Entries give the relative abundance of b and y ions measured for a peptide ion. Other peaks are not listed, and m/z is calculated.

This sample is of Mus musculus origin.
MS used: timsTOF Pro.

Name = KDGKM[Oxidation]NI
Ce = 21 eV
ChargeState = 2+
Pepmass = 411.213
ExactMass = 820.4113
#m/z	intensity	Annotation
393.180	46.66	y3
429.246	33.33	b4
576.281	29.64	b5
578.297	43.70	y5
690.324	60.74	b6
693.324	100.00	y6

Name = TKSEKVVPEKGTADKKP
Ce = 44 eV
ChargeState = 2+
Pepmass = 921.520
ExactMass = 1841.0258
#m/z	intensity	Annotation
372.261	100.00	y3
446.225	39.99	b4
574.320	56.69	b5
673.388	71.09	b6
716.394	23.33	y7
772.456	88.87	b7
844.489	33.33	y8
1070.584	74.46	y10

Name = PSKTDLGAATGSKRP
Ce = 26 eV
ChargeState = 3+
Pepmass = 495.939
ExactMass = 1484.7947
#m/z	intensity	Annotation
313.187	18.73	b3
321.676	20.63	b6^2+
323.188	13.96	y6^2+
350.187	33.64	b7^2+
358.706	19.68	y7^2+
385.706	26.03	b8^2+
394.225	21.90	y8^2+
400.267	6.98	y3
414.235	31.42	b4
421.224	40.31	b9^2+
422.735	16.82	y9^2+
471.748	27.29	b10^2+
479.277	69.19	y10^2+
487.299	33.33	y4
500.259	24.12	b11^2+
529.262	21.58	b5
536.791	24.44	y11^2+
544.320	86.96	y5
587.315	74.90	y12^2+
642.346	22.22	b6
645.368	72.71	y6
651.362	75.54	y13^2+
685.873	38.40	b14^2+
694.878	100.00	y14^2+
699.367	38.09	b7
716.405	63.48	y7
770.404	37.13	b8
787.442	36.18	y8
841.441	25.71	b9
844.464	39.67	y9
942.489	12.70	b10
957.548	17.77	y10
1072.575	17.14	y11

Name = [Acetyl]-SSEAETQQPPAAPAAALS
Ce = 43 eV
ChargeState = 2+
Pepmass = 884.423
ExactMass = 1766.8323
#m/z	intensity	Annotation
417.162	47.27	b4
529.298	100.00	y6
546.204	46.36	b5
600.335	22.73	y7
647.252	57.28	b6
775.310	50.93	b7
865.478	70.90	y10
903.369	43.63	b8

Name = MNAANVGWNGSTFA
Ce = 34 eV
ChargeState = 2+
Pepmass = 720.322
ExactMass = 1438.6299
#m/z	intensity	Annotation
317.128	66.11	b3
338.171	33.89	y3
388.165	57.86	b4
425.203	38.01	y4
482.225	52.88	y5
502.208	100.00	b5
596.267	49.58	y6
601.276	79.35	b6
658.298	33.06	b7
782.347	55.37	y7
839.368	43.80	y8
844.377	75.20	b8
938.437	70.26	y9
958.420	49.58	b9
1015.441	28.93	b10
1052.480	19.84	y10
1102.474	35.55	b11

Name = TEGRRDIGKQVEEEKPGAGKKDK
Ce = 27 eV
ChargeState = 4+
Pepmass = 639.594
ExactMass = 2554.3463
#m/z	intensity	Annotation
358.178	56.10	b6^2+
400.735	71.44	y8^2+
443.230	100.00	b8^2+
518.330	78.56	y4
529.304	72.46	y10^2+
575.351	59.18	y5
593.825	55.08	y11^2+
646.388	63.28	y6
685.363	44.90	b12^2+
703.410	68.36	y7
749.884	36.74	b13^2+
800.462	22.45	y8
814.405	52.05	b14^2+
878.453	94.92	b15^2+
928.557	36.74	y9

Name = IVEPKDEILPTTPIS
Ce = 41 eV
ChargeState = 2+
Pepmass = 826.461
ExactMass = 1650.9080
#m/z	intensity	Annotation
316.187	73.97	y3
417.234	47.95	y4
615.335	100.00	y6
682.377	80.81	b6
728.419	68.51	y7
811.420	76.71	b7
924.504	52.05	b8
1037.588	56.15	b9

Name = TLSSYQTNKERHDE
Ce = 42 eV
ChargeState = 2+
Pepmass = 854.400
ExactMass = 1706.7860
#m/z	intensity	Annotation
302.171	25.27	b3
400.146	100.00	y3
556.247	74.76	y4
685.290	58.94	y5
781.373	50.54	b7
813.385	84.23	y6
927.428	18.95	y7
1028.476	47.36	y8

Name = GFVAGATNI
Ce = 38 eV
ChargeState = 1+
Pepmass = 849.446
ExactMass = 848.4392
#m/z	intensity	Annotation
347.193	32.42	y3
375.203	13.73	b4
432.224	45.04	b5
475.251	40.11	y5
503.261	100.00	b6
546.288	34.06	y6
604.309	38.45	b7
645.357	26.93	y7
718.352	26.37	b8

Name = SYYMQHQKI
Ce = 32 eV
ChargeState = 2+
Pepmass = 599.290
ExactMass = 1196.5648
#m/z	intensity	Annotation
388.255	76.66	y3
414.166	38.33	b3
525.314	31.67	y4
653.373	75.00	y5
784.413	93.31	y6
810.324	100.00	b6
938.383	20.00	b7
947.477	73.34	y7

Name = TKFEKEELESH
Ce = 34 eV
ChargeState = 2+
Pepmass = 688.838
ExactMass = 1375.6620
#m/z	intensity	Annotation
372.151	80.96	y3
506.261	100.00	b4
614.278	14.28	y5
634.356	14.28	b5
743.321	58.74	y6
763.398	71.44	b6
871.416	98.39	y7
1000.458	28.56	y8
1005.525	39.67	b8

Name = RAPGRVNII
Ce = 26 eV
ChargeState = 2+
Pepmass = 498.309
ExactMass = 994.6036
#m/z	intensity	Annotation
382.220	30.00	b4
458.297	49.29	y4
538.321	54.98	b5
637.389	62.16	b6
671.420	45.70	y6
751.432	42.85	b7
768.473	70.02	y7
839.510	100.00	y8

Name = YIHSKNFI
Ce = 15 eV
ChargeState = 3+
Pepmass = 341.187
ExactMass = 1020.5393
#m/z	intensity	Annotation
304.674	30.57	y5^2+
372.195	29.49	b6^2+
373.203	17.63	y6^2+
393.213	19.42	y3
414.214	14.03	b3
429.745	68.36	y7^2+
445.730	100.00	b7^2+
521.308	21.58	y4
608.340	79.83	y5
629.341	18.35	b5
743.383	19.79	b6
745.399	25.17	y6

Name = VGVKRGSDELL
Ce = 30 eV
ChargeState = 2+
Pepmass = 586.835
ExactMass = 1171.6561
#m/z	intensity	Annotation
384.261	24.51	b4
540.362	77.44	b5
597.383	57.86	b6
633.309	23.54	y6
789.410	43.14	y7
799.442	75.49	b8
917.505	21.57	y8
928.485	91.16	b9
1041.569	100.00	b10
1073.595	79.39	y10